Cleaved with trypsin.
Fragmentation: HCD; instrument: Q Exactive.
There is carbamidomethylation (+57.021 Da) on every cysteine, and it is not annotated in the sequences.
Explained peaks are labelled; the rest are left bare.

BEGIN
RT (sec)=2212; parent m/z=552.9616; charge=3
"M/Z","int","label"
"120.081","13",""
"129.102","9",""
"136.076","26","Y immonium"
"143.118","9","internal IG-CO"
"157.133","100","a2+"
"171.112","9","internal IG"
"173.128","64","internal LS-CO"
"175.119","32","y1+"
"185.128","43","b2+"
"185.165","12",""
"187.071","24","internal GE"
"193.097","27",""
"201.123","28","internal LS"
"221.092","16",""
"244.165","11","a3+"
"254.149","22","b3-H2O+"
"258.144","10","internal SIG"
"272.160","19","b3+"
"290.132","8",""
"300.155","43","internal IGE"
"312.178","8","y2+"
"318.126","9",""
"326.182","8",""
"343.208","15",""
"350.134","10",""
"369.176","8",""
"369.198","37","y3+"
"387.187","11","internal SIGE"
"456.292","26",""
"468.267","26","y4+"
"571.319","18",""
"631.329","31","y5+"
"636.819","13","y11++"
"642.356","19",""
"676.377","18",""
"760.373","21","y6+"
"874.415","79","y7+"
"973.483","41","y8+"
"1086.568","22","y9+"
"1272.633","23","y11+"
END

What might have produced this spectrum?
ALSIGELVNEYVGHR, almost certain, 99%